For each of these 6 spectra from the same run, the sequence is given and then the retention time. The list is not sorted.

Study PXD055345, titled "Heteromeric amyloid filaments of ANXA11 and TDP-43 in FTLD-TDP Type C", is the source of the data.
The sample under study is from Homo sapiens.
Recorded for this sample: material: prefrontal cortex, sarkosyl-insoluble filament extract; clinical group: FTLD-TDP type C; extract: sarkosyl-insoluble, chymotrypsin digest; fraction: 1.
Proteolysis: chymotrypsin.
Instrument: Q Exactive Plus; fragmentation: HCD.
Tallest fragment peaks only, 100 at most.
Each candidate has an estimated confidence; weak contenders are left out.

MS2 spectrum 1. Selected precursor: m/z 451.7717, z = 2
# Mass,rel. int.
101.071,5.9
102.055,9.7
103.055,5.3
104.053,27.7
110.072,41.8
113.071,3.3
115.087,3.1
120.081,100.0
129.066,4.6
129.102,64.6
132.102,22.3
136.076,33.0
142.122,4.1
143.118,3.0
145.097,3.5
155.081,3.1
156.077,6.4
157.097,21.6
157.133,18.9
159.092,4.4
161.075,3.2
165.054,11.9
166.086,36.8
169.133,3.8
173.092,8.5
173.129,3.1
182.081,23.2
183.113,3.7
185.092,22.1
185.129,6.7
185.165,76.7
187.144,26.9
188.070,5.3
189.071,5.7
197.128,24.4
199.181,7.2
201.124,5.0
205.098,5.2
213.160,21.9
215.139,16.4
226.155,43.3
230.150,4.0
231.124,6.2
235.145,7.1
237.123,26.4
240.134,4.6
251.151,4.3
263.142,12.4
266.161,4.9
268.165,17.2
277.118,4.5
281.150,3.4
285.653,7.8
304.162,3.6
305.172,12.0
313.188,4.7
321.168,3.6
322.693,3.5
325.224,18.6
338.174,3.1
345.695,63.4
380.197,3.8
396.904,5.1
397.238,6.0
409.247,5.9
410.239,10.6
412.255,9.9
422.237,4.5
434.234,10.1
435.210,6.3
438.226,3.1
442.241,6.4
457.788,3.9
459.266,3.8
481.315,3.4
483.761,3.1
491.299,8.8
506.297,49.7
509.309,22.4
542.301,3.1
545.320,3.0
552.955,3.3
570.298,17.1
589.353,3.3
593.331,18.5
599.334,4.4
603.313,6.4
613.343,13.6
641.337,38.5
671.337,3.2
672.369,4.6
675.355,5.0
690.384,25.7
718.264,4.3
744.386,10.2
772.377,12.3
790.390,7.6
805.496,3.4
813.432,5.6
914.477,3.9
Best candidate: LVPSPKVY (confident)
Peak assignments: 136.076 imm Y; 182.081 y1; 185.165 a2; 213.160 b2; 263.142 y2-H2O; 281.150 y2; 313.188 SPK internal; 325.224 PKV internal; 345.695 y6++; 409.247 y3; 410.239 PSPK internal; 412.255 SPKV internal; 506.297 y4; 509.309 PSPKV internal; 593.331 y5; 672.369 y6-H2O; 690.384 y6
RT (min): 47.9

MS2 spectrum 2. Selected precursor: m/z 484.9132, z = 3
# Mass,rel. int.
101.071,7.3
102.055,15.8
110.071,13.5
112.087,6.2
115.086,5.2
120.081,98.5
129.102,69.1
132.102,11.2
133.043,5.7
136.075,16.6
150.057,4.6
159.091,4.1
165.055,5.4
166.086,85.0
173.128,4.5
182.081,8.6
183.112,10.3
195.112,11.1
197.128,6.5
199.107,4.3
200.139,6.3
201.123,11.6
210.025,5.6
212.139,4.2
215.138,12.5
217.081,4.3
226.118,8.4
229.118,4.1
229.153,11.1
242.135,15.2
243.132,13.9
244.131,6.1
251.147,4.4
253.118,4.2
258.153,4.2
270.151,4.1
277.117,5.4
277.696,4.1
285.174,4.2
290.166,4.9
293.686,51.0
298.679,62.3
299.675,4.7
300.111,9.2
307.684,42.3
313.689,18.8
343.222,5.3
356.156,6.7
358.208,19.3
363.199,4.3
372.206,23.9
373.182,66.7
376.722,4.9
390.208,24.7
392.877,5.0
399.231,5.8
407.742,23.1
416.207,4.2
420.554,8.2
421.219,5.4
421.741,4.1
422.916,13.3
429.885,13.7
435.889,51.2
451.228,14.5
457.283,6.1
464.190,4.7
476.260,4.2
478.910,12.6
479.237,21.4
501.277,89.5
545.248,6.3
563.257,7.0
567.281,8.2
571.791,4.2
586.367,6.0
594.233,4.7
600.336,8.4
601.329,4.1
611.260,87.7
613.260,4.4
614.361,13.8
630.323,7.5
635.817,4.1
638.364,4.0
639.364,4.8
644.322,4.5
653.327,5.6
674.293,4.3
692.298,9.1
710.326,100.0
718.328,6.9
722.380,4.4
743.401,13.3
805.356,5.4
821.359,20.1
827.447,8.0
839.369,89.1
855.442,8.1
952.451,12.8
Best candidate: RTDKLEVC(cam)REF (confident)
Peak assignments: 102.055 imm E; 112.087 imm R-NH3; 120.081 imm F; 133.043 imm C(cam); 166.086 y1; 201.123 EV-CO internal; 215.138 LE-CO internal; 217.081 TD internal; 226.118 y3++; 229.118 EV internal; 242.135 b4-H2O++; 243.132 LE internal; 258.153 b2; 277.117 y2-H2O; 298.679 b5-H2O++; 307.684 b5++; 356.156 b3-NH3; 363.199 b6-H2O++; 372.206 b6++; 373.182 b3; 416.207 VC(cam)R internal; 421.741 b7++; 451.228 y3; 478.910 p-H2O+++; 479.237 p-NH3+++; 501.277 b4; 545.248 EVC(cam)R internal; 586.367 a5; 594.233 y4-NH3; 611.260 y4; 614.361 b5; 635.817 b10-NH3++; 644.322 b10++; 710.326 y5; 743.401 b6; 821.359 y6-H2O; 839.369 y6; 952.451 y7
RT (min): 41.9

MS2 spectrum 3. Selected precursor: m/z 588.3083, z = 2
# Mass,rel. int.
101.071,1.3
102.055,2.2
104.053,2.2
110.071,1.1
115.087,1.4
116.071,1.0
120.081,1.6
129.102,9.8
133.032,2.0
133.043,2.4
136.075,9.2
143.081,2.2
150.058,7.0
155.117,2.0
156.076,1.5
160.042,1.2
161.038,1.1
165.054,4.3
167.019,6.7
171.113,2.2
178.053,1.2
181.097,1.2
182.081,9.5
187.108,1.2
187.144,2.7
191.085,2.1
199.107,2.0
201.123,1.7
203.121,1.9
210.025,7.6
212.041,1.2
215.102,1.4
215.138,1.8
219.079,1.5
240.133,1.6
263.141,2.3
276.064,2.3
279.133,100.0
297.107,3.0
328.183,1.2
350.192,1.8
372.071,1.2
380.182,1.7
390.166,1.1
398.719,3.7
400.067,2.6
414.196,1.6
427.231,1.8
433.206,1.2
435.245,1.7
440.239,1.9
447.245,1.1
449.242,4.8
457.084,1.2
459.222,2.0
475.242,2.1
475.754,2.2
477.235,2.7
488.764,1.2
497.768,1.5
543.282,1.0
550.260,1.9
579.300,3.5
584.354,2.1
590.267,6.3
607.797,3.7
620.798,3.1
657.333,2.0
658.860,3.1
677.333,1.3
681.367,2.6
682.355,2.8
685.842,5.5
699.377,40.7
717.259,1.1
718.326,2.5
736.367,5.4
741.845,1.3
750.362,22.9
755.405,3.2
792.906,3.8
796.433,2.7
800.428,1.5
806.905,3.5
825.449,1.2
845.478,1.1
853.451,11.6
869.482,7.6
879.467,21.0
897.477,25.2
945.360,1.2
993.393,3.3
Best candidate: KREGIDPTPY (confident)
Peak assignments: 102.055 imm E; 136.075 imm Y; 171.113 GI internal; 181.097 PT-H2O internal; 182.081 y1; 199.107 PT internal; 279.133 y2; 350.192 b6++; 380.182 y3; 398.719 b7++; 440.239 b8-H2O++; 449.242 b8++; 459.222 y4-H2O; 477.235 y4; 488.764 b9-H2O++; 497.768 b9++; 579.300 p-H2O++; 584.354 b5; 681.367 b6-H2O; 682.355 b6-NH3; 699.377 b6; 796.433 b7; 869.482 a8; 879.467 b8-H2O; 897.477 b8
RT (min): 32.0

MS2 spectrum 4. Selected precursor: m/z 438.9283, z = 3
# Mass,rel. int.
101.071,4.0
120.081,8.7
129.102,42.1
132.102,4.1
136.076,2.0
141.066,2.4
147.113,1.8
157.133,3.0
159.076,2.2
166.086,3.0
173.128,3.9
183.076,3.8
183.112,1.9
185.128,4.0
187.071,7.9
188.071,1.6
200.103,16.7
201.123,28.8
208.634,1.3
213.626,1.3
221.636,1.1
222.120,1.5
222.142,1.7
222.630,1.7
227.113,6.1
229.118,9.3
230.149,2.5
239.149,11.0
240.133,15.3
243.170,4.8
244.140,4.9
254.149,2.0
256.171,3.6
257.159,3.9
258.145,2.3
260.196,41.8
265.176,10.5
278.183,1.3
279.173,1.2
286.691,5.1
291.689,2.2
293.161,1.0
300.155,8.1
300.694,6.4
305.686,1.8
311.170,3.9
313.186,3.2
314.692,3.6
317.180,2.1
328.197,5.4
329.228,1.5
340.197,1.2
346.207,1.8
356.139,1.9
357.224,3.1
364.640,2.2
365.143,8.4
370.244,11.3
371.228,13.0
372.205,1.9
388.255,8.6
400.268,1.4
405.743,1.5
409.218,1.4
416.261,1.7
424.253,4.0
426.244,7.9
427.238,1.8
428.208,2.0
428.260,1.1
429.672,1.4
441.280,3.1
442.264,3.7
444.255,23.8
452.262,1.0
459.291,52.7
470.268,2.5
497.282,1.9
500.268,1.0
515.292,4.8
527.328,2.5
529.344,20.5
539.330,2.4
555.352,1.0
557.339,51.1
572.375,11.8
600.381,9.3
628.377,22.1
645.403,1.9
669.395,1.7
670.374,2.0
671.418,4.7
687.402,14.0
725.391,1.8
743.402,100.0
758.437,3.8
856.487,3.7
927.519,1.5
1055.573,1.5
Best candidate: SRISLADIAQKL (confident)
Peak assignments: 101.071 imm Q; 132.102 y1; 157.133 LA-CO internal; 159.076 AD-CO internal; 173.128 IS-CO internal; 183.112 IS-H2O internal; 185.128 LA internal; 187.071 AD internal; 200.103 AQ internal; 201.123 IS internal; 213.626 b4-H2O++; 221.636 y4-NH3++; 222.630 b4++; 227.113 b2-NH3; 229.118 DI internal; 230.149 y4++; 243.170 y2-NH3; 244.140 b2; 257.159 QK internal; 260.196 y2; 279.173 b5++; 286.691 y5++; 300.155 LAD internal; 305.686 b6-H2O++; 313.186 IAQ internal; 314.692 b6++; 328.197 AQK internal; 329.228 a3; 340.197 b3-NH3; 357.224 b3; 370.244 y3-H2O; 371.228 y3-NH3; 372.205 b7++; 388.255 y3; 416.261 a4; 426.244 b4-H2O; 441.280 y4-H2O; 442.264 y4-NH3; 444.255 b4; 459.291 y4; 529.344 a5; 539.330 b5-H2O; 555.352 y5-NH3; 557.339 b5; 572.375 y5; 600.381 a6; 628.377 b6; 669.395 y6-H2O; 670.374 y6-NH3; 687.402 y6; 725.391 b7-H2O; 743.402 b7; 758.437 y7; 856.487 b8; 927.519 b9; 1055.573 b10
RT (min): 90.8

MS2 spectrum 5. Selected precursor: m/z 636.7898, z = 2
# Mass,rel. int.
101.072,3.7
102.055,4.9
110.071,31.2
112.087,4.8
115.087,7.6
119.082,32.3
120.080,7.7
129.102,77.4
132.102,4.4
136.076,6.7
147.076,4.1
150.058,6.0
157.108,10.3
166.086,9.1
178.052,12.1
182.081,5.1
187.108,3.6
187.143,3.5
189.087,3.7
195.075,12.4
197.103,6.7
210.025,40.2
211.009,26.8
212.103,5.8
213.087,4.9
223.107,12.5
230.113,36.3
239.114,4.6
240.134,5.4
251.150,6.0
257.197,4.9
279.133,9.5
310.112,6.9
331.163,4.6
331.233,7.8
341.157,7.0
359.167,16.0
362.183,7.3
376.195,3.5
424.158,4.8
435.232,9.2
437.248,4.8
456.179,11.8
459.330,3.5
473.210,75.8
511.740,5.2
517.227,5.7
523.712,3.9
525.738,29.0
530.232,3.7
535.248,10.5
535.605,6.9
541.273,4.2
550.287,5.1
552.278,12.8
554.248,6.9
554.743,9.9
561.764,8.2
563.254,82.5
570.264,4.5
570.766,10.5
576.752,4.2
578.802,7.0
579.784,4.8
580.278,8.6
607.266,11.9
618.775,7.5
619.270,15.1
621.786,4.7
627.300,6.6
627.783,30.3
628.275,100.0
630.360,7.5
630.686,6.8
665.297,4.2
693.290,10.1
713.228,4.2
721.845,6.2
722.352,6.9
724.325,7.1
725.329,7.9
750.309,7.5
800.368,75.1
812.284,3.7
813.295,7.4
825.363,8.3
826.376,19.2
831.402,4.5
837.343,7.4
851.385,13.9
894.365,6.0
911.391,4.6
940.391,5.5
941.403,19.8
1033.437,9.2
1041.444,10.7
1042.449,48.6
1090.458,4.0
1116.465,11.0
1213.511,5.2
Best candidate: RGGSDGYGSGRGF (confident)
Peak assignments: 112.087 imm R-NH3; 120.080 imm F; 136.076 imm Y; 166.086 y1; 197.103 b2-NH3; 223.107 y2; 341.157 b4-NH3; 362.183 y3-NH3; 456.179 b5-NH3; 473.210 b5; 517.227 b11-NH3++; 525.738 b11++; 530.232 b6; 554.248 b12++; 563.254 y6-NH3; 580.278 y6; 627.783 p-H2O++; 628.275 p-NH3++; 665.297 a7; 693.290 b7; 725.329 y7-H2O; 750.309 b8; 800.368 y8; 837.343 b9; 894.365 b10; 1033.437 b11-NH3; 1041.444 y11-H2O; 1090.458 b12-NH3; 1116.465 y12
Likely interfering peptide: TQTDTGDDRVY, charge 2, m/z 635.78; its peaks: 182.081 y1; 230.113 b2; 437.248 y3; 552.278 y4; 724.325 y6; 940.391 y8
RT (min): 22.0

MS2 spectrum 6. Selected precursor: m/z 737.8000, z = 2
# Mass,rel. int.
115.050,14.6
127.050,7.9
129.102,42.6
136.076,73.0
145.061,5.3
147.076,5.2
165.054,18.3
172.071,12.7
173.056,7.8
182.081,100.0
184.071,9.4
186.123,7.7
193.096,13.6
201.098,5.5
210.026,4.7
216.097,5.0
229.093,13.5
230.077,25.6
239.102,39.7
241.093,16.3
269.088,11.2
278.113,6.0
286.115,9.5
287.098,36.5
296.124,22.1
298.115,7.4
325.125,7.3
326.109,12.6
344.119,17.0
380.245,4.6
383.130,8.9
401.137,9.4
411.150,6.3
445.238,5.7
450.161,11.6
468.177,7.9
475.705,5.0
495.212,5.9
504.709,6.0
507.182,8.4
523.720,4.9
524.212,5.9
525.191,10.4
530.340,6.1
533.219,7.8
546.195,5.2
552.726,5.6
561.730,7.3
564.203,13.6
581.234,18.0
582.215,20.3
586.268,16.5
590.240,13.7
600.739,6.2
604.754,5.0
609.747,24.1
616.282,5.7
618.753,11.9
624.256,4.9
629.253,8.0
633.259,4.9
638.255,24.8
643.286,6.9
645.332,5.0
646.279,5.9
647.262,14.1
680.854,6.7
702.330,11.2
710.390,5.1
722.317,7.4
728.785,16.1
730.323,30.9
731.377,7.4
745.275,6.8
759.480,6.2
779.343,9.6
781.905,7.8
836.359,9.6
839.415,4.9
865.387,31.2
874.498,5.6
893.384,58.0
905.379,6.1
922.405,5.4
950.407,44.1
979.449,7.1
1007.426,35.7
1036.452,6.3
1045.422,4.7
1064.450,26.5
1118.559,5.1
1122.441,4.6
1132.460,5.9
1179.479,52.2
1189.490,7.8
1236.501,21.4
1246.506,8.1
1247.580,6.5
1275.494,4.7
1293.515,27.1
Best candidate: GGGGGGSRGSYGGGDGGY (confident)
Peak assignments: 115.050 b2; 127.050 GS-H2O internal; 136.076 imm Y; 145.061 GS internal; 172.071 b3; 173.056 GD internal; 182.081 y1; 201.098 a4; 229.093 b4; 230.077 GGD internal; 239.102 y2; 278.113 y3-H2O; 286.115 b5; 287.098 GGGD internal; 296.124 y3; 325.125 b6-H2O; 411.150 y4; 450.161 y5-H2O; 468.177 y5; 475.705 b12++; 495.212 b13-H2O++; 507.182 y6-H2O; 523.720 b14-H2O++; 524.212 b14-NH3++; 525.191 y6; 564.203 y7-H2O; 581.234 b15-H2O++; 582.215 y7; 586.268 b8; 590.240 b15++; 609.747 b16-H2O++; 618.753 b16++; 638.255 b17-H2O++; 643.286 b9; 647.262 b17++; 702.330 a10; 728.785 p-H2O++; 730.323 b10; 745.275 y8; 865.387 a11; 893.384 b11; 922.405 a12; 950.407 b12; 1007.426 b13; 1036.452 a14; 1045.422 y11; 1064.450 b14; 1132.460 y12; 1179.479 b15; 1189.490 y13; 1236.501 b16; 1246.506 y14; 1275.494 b17-H2O; 1293.515 b17
RT (min): 18.8